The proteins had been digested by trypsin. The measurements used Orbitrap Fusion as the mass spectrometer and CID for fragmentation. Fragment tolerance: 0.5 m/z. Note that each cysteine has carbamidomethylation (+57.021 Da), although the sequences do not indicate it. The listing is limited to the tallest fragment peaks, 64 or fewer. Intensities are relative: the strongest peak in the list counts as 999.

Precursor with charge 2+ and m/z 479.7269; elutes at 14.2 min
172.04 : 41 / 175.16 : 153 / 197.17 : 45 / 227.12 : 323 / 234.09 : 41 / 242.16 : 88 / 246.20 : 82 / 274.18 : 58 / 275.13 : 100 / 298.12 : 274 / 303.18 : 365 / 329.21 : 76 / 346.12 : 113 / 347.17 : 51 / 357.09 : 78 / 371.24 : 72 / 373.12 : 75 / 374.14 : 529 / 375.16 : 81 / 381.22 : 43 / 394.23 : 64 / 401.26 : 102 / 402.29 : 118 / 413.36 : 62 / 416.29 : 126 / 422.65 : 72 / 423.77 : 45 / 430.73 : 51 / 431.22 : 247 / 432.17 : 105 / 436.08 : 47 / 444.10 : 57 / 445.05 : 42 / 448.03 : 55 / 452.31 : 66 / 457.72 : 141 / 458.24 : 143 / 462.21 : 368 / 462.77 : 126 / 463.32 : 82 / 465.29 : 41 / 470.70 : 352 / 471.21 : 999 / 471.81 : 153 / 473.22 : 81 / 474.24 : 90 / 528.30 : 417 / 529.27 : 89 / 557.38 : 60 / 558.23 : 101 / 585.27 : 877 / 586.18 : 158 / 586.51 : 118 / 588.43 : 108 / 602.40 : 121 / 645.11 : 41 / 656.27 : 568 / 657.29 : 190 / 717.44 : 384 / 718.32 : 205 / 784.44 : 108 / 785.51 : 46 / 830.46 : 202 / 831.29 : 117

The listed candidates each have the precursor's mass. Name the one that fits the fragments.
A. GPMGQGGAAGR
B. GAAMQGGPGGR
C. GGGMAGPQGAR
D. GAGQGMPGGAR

C - GGGMAGPQGAR. b and y ions matched to peaks: 10 for A, 3 for B, 12 for C and 10 for D.

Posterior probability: 99%
Annotation:
172.04 b3
175.16 y1
246.20 y2
275.13 a4
303.18 y3
346.12 a5
374.14 b5
375.16 b5 13C
394.23 y8^2+
431.22 y4 or b6
471.21 p-H2O^2+
528.30 y5
529.27 y5 13C
585.27 y6
586.18 y6 13C
656.27 y7 or b8
784.44 b10
785.51 b10 13C